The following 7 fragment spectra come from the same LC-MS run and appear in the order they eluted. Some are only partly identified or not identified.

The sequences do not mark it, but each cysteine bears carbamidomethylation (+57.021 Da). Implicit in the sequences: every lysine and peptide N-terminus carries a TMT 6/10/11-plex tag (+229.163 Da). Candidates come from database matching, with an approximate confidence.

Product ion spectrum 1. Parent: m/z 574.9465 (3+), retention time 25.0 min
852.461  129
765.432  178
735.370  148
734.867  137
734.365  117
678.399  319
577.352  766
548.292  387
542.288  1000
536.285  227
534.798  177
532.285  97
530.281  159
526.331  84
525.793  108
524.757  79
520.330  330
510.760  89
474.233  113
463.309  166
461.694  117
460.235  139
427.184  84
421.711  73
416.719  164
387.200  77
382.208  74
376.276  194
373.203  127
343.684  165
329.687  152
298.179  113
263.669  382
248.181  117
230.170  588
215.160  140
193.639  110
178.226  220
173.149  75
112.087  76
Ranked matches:
1. RAS[Phospho]CSSSTGGSK	98%
Calculated monoisotopic mass: 1721.8173 Da
Backbone bonds with an ion: 8 of 11
Protein: Glycogen [starch] synthase, muscle (Gys1, Q9Z1E4)
Ions assigned:
* 112.087 = Imm-R-NH3
* 193.639 = b1++
* 230.170 = cleaved tag
* 263.669 = b3-H3PO4++
* 343.684 = b4-H3PO4++
* 376.276 = y1
* 387.200 = b5-H3PO4++
* 427.184 = b5-H2O++
* 463.309 = y2
* 474.233 = b7-H3PO4++
* 520.330 = y3
* 524.757 = b8-H3PO4++
* 526.331 = b3-H3PO4
* 542.288 = precursor-H3PO4+++
* 577.352 = y4
* 678.399 = y5
* 765.432 = y6
* 852.461 = y7

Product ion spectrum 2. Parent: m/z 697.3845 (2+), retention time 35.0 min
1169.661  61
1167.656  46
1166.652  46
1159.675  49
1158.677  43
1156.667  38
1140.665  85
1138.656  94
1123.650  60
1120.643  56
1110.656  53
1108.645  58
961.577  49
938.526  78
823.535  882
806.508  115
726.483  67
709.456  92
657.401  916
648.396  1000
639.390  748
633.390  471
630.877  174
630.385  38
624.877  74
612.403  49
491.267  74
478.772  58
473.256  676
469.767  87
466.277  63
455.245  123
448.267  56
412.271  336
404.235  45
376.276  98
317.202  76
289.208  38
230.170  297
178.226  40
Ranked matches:
1. SSS[Phospho]PPPRK	99%
Calculated monoisotopic mass: 1392.7532 Da
Backbone bonds with an ion: 5 of 7
Protein: Thyroid hormone receptor-associated protein 3 (Thrap3, Q569Z6)
Ions assigned:
* 230.170 = cleaved tag
* 289.208 = a1
* 317.202 = b1
* 376.276 = y1
* 404.235 = b2
* 412.271 = y5++
* 448.267 = PPPR internal
* 473.256 = b3-H3PO4
* 612.403 = y3-NH3
* 648.396 = precursor-H3PO4++
* 709.456 = y4-NH3
* 726.483 = y4
* 806.508 = y5-NH3
* 823.535 = y5

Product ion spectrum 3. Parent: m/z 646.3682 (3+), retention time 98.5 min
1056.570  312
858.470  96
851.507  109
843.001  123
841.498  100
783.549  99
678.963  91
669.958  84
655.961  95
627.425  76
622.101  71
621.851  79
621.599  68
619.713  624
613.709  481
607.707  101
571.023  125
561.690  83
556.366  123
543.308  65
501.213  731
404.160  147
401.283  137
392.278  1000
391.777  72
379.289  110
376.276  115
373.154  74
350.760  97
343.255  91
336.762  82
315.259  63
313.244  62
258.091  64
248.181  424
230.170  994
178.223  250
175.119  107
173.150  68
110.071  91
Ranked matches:
1. LKT[Phospho]PTKPPCQ	99%
Calculated monoisotopic mass: 1936.0826 Da
Backbone bonds with an ion: 6 of 9
Protein: E1A-binding protein p400 (Ep400, Q8CHI8)
Ions assigned:
* 230.170 = cleaved tag
* 258.091 = PC internal
* 315.259 = a1
* 343.255 = b1
* 350.760 = b2++
* 392.278 = b3-H3PO4++
* 404.160 = y3
* 501.213 = y4
* 556.366 = PTK internal
* 613.709 = precursor-H3PO4+++
* 669.958 = b6-H3PO4++
* 783.549 = b3-H3PO4
* 858.470 = y5
* 1056.570 = y7

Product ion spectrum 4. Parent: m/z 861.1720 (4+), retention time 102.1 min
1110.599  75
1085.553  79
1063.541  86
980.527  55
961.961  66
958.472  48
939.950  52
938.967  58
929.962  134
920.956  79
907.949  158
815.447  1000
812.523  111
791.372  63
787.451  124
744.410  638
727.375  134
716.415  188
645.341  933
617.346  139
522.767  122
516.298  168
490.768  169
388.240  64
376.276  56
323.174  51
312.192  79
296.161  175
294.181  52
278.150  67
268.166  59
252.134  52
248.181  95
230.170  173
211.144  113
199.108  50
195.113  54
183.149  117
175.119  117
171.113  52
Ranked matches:
1. GTQEVAPPTPLTPTSHTANTS[Phospho]PRPVSGM[Oxidation]ER	60%
2. GTQEVAPPTPLTPTS[Phospho]HTANTSPRPVSGM[Oxidation]ER	10%
3. GTQEVAPPTPLTPT[Phospho]SHTANTSPRPVSGM[Oxidation]ER	5%
4. GTQEVAPPTPLTPTSHT[Phospho]ANTSPRPVSGM[Oxidation]ER	5%
Ions assigned (top candidate):
* 171.113 = VA internal
* 175.119 = y1
* 183.149 = PL-CO internal
* 195.113 = PP internal
* 199.108 = PT internal
* 211.144 = PL internal
* 230.170 = cleaved tag
* 268.166 = VAP internal
* 278.150 = PPT-H2O internal
* 294.181 = TPL-H2O internal
* 296.161 = PPT internal
* 312.192 = TPL internal
* 388.240 = b2
* 490.768 = y9-CH4SO++
* 516.298 = b3
* 522.767 = y9++
* 617.346 = a4
* 645.341 = b4
* 716.415 = a5
* 727.375 = y7-CH4SO
* 744.410 = b5
* 787.451 = a6
* 791.372 = y7
* 815.447 = b6
* 961.961 = y18-H3PO4++
* 980.527 = y9-CH4SO
* 1110.599 = b9

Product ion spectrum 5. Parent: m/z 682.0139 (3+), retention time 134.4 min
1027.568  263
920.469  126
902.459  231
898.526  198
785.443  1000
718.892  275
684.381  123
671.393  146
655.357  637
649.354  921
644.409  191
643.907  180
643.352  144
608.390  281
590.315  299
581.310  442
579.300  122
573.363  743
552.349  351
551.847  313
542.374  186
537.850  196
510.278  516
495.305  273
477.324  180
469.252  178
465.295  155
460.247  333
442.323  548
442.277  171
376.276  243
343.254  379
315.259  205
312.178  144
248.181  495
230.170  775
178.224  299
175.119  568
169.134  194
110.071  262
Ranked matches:
1. IVMPDLEPSRS[Phospho]PTHR	98%
Calculated monoisotopic mass: 2043.0176 Da
Backbone bonds with an ion: 10 of 14
Protein: NK-tumor recognition protein (Nktr, P30415)
Ions assigned:
* 110.071 = Imm-H
* 175.119 = y1
* 230.170 = cleaved tag
* 312.178 = y2
* 315.259 = a1
* 343.254 = b1
* 442.323 = b2
* 460.247 = y8-H3PO4++
* 510.278 = y4
* 573.363 = b3
* 579.300 = y5-H3PO4
* 581.310 = y10-H3PO4++
* 649.354 = precursor-H3PO4+++
* 684.381 = b10++
* 718.892 = b11-H3PO4++
* 785.443 = b5
* 898.526 = b6
* 1027.568 = b7

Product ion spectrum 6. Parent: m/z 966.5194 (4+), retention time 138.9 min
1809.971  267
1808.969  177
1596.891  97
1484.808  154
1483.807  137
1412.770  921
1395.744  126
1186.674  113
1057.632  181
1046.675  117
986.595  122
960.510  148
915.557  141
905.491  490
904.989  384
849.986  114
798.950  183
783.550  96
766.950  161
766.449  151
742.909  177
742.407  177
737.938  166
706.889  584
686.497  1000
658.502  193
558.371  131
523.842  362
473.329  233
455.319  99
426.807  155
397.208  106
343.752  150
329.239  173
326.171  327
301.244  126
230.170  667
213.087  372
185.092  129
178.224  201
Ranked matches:
1. VKPPPS[Phospho]PTTEGPSLQPDLAPEEAAGTQRPK	98%
Calculated monoisotopic mass: 3862.0486 Da
Backbone bonds with an ion: 12 of 29
Protein: PALM2-AKAP2 fusion protein (Pakap, O54931)
Ions assigned:
* 185.092 = PS internal
* 213.087 = PD internal
* 230.170 = cleaved tag
* 301.244 = a1
* 326.171 = PDL internal
* 329.239 = b1
* 343.752 = b2++
* 397.208 = PDLA internal
* 455.319 = y2-H2O
* 473.329 = y2
* 523.842 = b6-H3PO4++
* 658.502 = a2
* 686.497 = b2
* 706.889 = y11++
* 737.938 = b10-H3PO4++
* 742.407 = y12++
* 742.909 = y12++ isotope
* 766.449 = b11-H3PO4++
* 766.950 = b11-H3PO4++ isotope
* 783.550 = b3
* 798.950 = y13++
* 904.989 = y15++
* 905.491 = y15++ isotope
* 915.557 = y6
* 960.510 = y16-NH3++
* 986.595 = y7
* 1046.675 = b6-H3PO4
* 1057.632 = y8
* 1186.674 = y9
* 1395.744 = y11-NH3
* 1412.770 = y11
* 1483.807 = y12
* 1484.808 = y12 isotope
* 1596.891 = y13
* 1808.969 = y15
* 1809.971 = y15 isotope

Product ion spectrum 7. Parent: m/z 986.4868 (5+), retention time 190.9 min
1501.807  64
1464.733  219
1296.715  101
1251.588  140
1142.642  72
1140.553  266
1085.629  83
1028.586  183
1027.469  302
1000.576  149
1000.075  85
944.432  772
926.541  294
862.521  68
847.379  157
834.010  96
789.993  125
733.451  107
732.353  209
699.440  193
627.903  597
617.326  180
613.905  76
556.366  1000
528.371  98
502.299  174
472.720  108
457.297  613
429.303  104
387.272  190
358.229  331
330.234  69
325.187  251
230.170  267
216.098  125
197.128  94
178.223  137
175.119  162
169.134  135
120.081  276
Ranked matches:
1. QVVPPFKPNISGEFGLDNFDSQFTNEPVQLT[Phospho]PDDDDIVR	98%
Calculated monoisotopic mass: 4927.3999 Da
Backbone bonds with an ion: 18 of 38
Protein: Protein kinase C iota type (Prkci, Q62074)
Ions assigned:
* 120.081 = Imm-F
* 169.134 = VP-CO internal
* 175.119 = y1
* 197.128 = VP internal
* 216.098 = SQ internal
* 230.170 = cleaved tag
* 325.187 = PNI internal
* 330.234 = a1
* 358.229 = b1
* 387.272 = y3
* 429.303 = a2
* 457.297 = b2
* 472.720 = y8++
* 502.299 = y4
* 528.371 = a3
* 556.366 = b3
* 617.326 = y5
* 627.903 = b7++
* 699.440 = PPFK internal
* 732.353 = y6
* 733.451 = b9++
* 789.993 = b10++
* 847.379 = y7
* 926.541 = b13++
* 944.432 = y8
* 1000.075 = b14++
* 1000.576 = b14++ isotope
* 1027.469 = y17++
* 1028.586 = b15++
* 1140.553 = y10-H3PO4
* 1142.642 = b17++
* 1464.733 = y13-H3PO4

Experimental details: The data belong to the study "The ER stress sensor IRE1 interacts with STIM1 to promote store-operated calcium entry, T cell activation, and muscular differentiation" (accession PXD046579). Organism: Mus musculus. Phosphoproteomic comparison of IRE1 knockout mouse embryonic fibroblasts with knockout cells re-expressing HA-tagged IRE1, grown in 25 mM glucose medium. Biological replicates of both genotypes were TMT-labelled, pooled and analysed in a single multiplexed run after phosphopeptide enrichment. Lysis, trypsin digestion, TMT labelling, pooling, Fe-NTA phosphopeptide enrichment; nanoLC C18 180 min gradient on Orbitrap Fusion Lumos, DDA with HCD MS2 in Orbitrap. Experimental condition: strain: mouse embryonic fibroblasts; material: cells; medium: 25 mM glucose medium; extract: Fe-NTA phosphopeptide enrichment; mixed genotypes: IRE1 knockout and IRE1 knockout with IRE1-HA re-expression. The protease used was trypsin. MS2 spectra: HCD, acquired on Orbitrap Fusion Lumos.